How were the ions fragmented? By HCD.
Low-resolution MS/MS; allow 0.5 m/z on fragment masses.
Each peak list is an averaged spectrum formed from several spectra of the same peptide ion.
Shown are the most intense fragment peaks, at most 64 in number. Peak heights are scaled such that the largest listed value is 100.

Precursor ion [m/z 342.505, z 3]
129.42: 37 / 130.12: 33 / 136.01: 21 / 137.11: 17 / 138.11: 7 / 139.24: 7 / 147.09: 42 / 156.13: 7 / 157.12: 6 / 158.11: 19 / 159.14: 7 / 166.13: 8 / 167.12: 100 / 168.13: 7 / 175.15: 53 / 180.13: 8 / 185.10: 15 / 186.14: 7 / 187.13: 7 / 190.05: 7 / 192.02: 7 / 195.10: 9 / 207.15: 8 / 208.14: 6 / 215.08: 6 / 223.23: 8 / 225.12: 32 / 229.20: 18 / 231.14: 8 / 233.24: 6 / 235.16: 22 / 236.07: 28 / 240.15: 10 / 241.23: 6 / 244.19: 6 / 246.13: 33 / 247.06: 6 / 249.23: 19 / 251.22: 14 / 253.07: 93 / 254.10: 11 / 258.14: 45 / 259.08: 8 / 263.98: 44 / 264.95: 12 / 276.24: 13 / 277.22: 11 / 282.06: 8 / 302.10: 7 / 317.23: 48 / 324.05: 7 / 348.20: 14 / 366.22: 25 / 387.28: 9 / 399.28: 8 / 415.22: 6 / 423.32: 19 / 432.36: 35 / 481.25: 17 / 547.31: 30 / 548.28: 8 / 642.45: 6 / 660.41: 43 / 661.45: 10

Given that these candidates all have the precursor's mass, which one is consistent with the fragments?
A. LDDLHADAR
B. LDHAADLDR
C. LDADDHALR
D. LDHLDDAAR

D fits best. Matched b and y ions: 5 for A, 5 for B, 5 for C and 11 for D.

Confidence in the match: 0.99
Identified fragments: 158.11 = y1-NH3; 175.15 = y1; 229.20 = b2; 240.15 = b4^2+; 246.13 = y2; 317.23 = y3; 348.20 = b3-H2O; 366.22 = b3; 399.28 = y7^2+; 415.22 = y4-NH3; 432.36 = y4; 547.31 = y5; 548.28 = y5 M+1; 660.41 = y6; 661.45 = y6 M+1